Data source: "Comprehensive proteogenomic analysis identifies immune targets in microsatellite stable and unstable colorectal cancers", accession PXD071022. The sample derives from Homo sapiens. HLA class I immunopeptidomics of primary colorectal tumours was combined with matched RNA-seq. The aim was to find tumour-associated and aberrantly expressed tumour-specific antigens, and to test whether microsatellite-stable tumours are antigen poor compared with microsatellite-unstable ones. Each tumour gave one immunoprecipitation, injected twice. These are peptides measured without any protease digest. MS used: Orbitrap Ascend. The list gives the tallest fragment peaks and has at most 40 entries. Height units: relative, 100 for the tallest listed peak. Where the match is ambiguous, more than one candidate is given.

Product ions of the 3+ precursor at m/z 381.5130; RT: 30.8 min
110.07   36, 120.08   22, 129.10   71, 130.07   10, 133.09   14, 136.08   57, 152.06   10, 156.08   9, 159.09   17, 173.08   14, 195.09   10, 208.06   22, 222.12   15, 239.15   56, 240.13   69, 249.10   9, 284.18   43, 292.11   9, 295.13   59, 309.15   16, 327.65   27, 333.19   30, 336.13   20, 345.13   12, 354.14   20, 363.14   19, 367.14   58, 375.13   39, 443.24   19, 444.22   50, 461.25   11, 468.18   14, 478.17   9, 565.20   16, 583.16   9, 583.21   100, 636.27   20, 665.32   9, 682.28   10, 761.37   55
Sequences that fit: {"SEHGGDVQKW": "99%"}
Error: +1.7 ppm
Matched intensity: 37%
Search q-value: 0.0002
Measured neutral mass: 1141.517 Da
Marked peaks: 333.19 = y2; 461.25 = y3; 354.14 = b3; 468.18 = b5; 583.21 = b6; 292.11 = b6 2+; 682.28 = b7; 443.24 = y3-H2O; 444.22 = y3-NH3; 336.13 = b3-H2O; 565.20 = b6-H2O; 367.14 = internal HGGD; 110.07 = immonium H; 159.09 = immonium W